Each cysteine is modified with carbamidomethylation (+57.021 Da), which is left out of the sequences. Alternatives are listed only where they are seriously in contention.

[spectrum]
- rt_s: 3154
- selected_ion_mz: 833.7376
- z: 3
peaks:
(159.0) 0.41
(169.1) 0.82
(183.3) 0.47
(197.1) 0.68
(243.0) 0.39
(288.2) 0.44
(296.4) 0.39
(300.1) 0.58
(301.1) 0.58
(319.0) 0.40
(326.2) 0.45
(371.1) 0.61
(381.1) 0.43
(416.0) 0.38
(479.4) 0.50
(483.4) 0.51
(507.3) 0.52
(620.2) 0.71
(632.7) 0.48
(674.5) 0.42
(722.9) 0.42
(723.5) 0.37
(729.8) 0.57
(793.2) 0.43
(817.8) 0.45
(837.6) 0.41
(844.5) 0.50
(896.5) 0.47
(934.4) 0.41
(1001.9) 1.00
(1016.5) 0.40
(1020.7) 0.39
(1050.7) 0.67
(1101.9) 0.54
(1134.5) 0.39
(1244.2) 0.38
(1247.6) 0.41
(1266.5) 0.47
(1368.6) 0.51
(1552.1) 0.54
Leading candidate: SDPVVSYRETVSEESN(deam)VLCLSK (prob. 0.75)
Measured neutral mass: 2498.191 Da
Fragment ions:
y4 507.3
y5 620.2
y9 1050.7
y11 1266.5
y17(2+) 1001.9
b3 300.1
b10 1134.5
b4-H2O 381.1

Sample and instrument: The sample was taken from Homo sapiens. Recorded for this sample: strain: U2OS; material: cell lysate immunoprecipitate; treatment: neocarzinostatin; time: 2 h; antibody: S2P-RNAPII; extract: immunoprecipitation, on-bead digestion. The proteins had been digested by trypsin. Spectra were recorded on Orbitrap Fusion Lumos using HCD fragmentation. Fragment masses are of low resolution, good to about 0.5 m/z.